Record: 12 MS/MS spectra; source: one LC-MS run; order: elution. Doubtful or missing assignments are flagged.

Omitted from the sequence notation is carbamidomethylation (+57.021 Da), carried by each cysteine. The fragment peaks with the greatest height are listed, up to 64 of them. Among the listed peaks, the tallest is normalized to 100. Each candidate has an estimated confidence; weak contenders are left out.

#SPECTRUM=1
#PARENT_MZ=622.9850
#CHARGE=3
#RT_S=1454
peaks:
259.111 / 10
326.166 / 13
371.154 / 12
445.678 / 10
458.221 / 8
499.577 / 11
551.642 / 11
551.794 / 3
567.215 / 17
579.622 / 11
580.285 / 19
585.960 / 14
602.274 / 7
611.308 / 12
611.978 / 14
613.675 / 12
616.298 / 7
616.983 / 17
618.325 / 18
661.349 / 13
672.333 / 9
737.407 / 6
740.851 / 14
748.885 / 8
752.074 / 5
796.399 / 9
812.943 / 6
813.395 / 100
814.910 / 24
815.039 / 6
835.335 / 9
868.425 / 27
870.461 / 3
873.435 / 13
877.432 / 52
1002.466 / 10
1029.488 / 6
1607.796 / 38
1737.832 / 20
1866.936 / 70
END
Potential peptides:
#1 IQESASKEQELFDSKK | fairly confident
Marked peaks: {"b4": 458.221, "b6": 616.298, "parent-H2O(3+)": 616.983, "y6": 737.407, "y13(2+)": 748.885, "y14(2+)": 813.395, "y15-H2O(2+)": 868.425, "b8": 873.435, "y15(2+)": 877.432, "y14-H2O": 1607.796, "parent": 1866.936}

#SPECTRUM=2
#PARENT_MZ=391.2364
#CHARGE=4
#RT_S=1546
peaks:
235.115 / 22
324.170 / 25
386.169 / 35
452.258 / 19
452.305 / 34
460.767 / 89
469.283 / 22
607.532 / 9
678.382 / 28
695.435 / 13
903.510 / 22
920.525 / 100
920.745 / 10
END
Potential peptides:
#1 GMVIIKPGSVKPHAK | tentative
Marked peaks: {"y4": 452.258, "y9(2+)": 460.767, "y9-NH3": 903.510, "y9": 920.525}

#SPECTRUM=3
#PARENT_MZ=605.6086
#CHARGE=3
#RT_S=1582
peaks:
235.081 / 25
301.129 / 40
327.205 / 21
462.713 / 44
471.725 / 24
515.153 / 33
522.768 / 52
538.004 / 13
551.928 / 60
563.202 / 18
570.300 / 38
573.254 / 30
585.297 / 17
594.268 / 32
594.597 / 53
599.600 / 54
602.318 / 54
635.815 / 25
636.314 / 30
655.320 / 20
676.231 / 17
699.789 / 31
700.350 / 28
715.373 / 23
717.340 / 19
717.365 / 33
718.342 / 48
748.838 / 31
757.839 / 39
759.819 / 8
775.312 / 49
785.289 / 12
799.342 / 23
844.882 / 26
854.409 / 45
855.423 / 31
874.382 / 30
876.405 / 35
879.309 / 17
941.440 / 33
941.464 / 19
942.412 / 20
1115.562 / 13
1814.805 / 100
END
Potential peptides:
#1 YHDEMVVSHDANEIR | confident
Marked peaks: {"b2": 301.129, "y8-NH3(2+)": 462.713, "y10(2+)": 570.300, "y5-NH3": 585.297, "parent-H2O(3+)": 599.600, "y5": 602.318, "y11(2+)": 635.815, "y11(2+) iso1": 636.314, "b5": 676.231, "b12(2+)": 699.789, "y6": 717.340, "y13-H2O(2+)": 748.838, "y13(2+)": 757.839, "b6": 775.312, "y7": 854.409, "b7": 874.382, "y8": 941.440, "parent": 1814.805}

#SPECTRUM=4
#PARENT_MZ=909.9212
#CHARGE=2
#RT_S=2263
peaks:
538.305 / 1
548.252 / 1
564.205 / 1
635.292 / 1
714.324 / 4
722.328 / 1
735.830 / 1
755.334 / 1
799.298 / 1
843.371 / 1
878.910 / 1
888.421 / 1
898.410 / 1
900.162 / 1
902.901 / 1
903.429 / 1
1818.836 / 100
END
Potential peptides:
#1 KADMTSTQIEYSAMSR | tentative
Marked peaks: {"y6": 714.324, "y7": 843.371, "parent": 1818.836}

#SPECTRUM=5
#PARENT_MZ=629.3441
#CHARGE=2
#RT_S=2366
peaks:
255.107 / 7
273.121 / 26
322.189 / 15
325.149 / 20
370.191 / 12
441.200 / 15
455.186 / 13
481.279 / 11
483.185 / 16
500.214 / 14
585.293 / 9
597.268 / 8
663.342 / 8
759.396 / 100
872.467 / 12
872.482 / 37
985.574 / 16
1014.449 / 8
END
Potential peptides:
#1 NGTILPSSNNLK | fairly confident
Marked peaks: {"b3-H2O": 255.107, "b3": 273.121, "b5-H2O": 481.279, "y7": 759.396, "y8": 872.482, "y9": 985.574}

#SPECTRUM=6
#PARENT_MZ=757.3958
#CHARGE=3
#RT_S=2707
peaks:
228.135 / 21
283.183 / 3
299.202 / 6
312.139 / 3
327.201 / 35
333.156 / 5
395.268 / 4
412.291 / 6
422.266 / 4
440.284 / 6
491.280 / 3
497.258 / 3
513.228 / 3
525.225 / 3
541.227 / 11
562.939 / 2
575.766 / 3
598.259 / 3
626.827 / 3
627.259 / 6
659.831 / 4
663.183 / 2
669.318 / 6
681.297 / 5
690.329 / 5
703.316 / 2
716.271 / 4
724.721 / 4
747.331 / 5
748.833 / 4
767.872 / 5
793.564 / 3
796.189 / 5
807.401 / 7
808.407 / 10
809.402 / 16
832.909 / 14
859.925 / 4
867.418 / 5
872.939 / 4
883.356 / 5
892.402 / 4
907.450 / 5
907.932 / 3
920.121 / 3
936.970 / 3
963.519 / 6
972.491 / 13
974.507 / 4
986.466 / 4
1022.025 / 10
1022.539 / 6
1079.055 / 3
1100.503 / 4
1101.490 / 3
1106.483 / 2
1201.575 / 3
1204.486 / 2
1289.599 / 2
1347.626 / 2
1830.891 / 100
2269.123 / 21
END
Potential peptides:
#1 LNVIPAGADTSIQKDSEEARR | fairly confident
Marked peaks: {"b2": 228.135, "a3": 299.202, "b3": 327.201, "a4": 412.291, "b4": 440.284, "int. PAGADT": 513.228, "y11(2+)": 659.831, "y13(2+)": 767.872, "y16(2+)": 867.418, "y18(2+)": 972.491, "y19(2+)": 1022.025, "y20(2+)": 1079.055, "y17": 1830.891}

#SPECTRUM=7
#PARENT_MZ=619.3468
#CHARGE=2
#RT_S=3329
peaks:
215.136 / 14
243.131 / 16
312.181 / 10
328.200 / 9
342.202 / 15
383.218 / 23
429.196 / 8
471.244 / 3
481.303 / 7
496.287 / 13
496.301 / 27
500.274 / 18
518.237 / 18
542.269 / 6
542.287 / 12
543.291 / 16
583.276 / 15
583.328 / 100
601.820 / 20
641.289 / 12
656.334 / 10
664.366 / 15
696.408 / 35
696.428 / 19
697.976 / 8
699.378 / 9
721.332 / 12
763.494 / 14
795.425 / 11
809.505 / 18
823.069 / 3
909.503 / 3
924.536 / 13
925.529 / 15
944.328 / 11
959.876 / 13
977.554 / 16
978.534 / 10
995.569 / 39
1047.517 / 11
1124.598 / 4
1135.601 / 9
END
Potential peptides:
#1 LEADLISIAHR | confident
Marked peaks: {"a2": 215.136, "b2": 243.131, "y2": 312.181, "int. DLI": 342.202, "y3": 383.218, "b4": 429.196, "y4": 496.301, "b5": 542.287, "y5": 583.328, "y6": 696.408, "y7": 809.505, "y8": 924.536, "y9-H2O": 977.554, "y9-NH3": 978.534, "y9": 995.569, "y10": 1124.598}

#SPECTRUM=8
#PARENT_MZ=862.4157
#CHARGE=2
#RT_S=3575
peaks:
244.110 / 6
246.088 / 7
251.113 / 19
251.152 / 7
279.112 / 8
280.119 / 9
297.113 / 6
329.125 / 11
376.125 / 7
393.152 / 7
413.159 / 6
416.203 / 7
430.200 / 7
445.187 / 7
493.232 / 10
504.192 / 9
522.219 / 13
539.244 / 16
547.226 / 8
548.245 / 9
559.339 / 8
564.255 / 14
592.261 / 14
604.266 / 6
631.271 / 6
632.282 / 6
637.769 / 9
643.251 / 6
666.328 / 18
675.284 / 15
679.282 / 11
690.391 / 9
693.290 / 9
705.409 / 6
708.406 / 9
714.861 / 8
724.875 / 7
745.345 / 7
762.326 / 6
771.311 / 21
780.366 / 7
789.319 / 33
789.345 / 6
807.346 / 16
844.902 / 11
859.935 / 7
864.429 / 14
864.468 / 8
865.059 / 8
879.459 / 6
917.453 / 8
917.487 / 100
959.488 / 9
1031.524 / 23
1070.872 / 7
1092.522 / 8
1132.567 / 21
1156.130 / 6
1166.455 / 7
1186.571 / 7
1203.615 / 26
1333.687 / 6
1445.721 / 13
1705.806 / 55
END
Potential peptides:
#1 FMNGAATNPDFNVVAR | fairly confident
Marked peaks: {"b2": 279.112, "b3": 393.152, "b5-NH3": 504.192, "b6": 592.261, "y13(2+)": 666.328, "b7-H2O": 675.284, "b7": 693.290, "y6": 705.409, "y14-NH3(2+)": 714.861, "y15-NH3(2+)": 780.366, "b8-H2O": 789.345, "b8": 807.346, "y8": 917.487, "y9": 1031.524, "y10": 1132.567, "y11-NH3": 1186.571, "y11": 1203.615, "y14": 1445.721}

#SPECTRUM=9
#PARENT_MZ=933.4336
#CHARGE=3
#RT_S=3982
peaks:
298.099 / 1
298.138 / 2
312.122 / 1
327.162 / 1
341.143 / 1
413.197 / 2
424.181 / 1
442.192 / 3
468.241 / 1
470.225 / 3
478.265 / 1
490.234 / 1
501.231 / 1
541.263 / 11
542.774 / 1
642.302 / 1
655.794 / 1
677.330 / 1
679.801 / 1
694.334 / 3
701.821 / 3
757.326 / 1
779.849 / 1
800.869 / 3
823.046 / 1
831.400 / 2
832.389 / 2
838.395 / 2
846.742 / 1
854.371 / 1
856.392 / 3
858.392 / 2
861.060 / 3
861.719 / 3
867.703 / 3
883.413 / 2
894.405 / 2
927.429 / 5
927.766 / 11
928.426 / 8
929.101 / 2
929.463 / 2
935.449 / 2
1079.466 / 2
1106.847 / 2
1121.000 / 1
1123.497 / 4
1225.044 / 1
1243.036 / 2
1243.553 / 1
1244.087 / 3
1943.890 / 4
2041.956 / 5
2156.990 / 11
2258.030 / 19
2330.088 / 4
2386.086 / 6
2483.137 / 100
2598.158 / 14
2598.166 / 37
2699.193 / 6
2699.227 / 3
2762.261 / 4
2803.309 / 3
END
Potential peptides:
#1 VTDPGATDVNLDGFSSVYEHPEYSAK | confident
Marked peaks: {"b3-H2O": 298.138, "b4": 413.197, "int. PGATD": 442.192, "y4": 468.241, "b5": 470.225, "b6": 541.263, "b7": 642.302, "y6": 694.334, "b8": 757.326, "y14(2+)": 800.869, "y7": 831.400, "b9-H2O": 838.395, "b9": 856.392, "y15(2+)": 858.392, "parent-H2O(3+)": 927.429, "parent-NH3(3+)": 927.766, "y20-NH3(2+)": 1121.000, "y9": 1123.497, "y18": 2041.956, "y19": 2156.990, "y20": 2258.030, "y22": 2386.086, "y23": 2483.137, "y24": 2598.166, "y25": 2699.227}

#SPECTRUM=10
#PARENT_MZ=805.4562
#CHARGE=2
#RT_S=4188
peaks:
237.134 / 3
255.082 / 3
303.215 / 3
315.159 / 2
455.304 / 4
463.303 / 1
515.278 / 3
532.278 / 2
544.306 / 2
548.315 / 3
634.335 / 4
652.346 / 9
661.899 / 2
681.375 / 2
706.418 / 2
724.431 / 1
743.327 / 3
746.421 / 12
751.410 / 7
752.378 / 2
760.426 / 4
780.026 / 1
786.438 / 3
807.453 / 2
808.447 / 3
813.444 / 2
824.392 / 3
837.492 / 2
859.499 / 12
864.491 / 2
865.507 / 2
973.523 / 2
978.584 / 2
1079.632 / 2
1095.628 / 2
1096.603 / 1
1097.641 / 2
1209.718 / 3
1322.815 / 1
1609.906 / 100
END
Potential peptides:
#1 NSSIIHVILTGGVGSR | fairly confident
Marked peaks: {"int. IIHV": 463.303, "b5": 515.278, "y6": 532.278, "y11(2+)": 548.315, "b6-H2O": 634.335, "b6": 652.346, "y8": 746.421, "b7": 751.410, "y9": 859.499, "b8": 864.491, "y11": 1095.628, "parent": 1609.906}

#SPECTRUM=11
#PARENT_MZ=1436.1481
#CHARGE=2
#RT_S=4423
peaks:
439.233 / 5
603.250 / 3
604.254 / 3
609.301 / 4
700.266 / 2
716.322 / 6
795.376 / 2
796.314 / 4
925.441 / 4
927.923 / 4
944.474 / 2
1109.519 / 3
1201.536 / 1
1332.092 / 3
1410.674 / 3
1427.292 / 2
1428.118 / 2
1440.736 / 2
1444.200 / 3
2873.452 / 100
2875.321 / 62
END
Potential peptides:
#1 LPNNNYNLYQSSYVEYNWSNNFK | tentative
Marked peaks: {"b4": 439.233, "y5": 609.301, "b6": 716.322, "y6": 795.376, "b8-H2O": 925.441, "y9": 1201.536}

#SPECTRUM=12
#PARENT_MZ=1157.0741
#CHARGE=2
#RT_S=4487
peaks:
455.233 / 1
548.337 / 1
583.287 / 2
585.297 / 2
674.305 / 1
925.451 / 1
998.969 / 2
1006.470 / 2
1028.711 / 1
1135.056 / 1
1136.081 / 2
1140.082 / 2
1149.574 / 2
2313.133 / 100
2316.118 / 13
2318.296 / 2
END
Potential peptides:
#1 HQAFVGTSYFDAVQNTVMIGK | doubtful
#2 HQAFVGTSYFDAVQNTVMLGK | doubtful
Marked peaks, taking the likeliest candidate: {"b5": 583.287, "b18(2+)": 998.969, "parent": 2313.133}

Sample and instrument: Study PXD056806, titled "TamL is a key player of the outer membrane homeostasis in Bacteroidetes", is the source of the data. Source species: Flavobacterium johnsoniae. Sample details: medium: CYE medium. Proteolysis was carried out with trypsin. Acquisition was done on timsTOF Pro.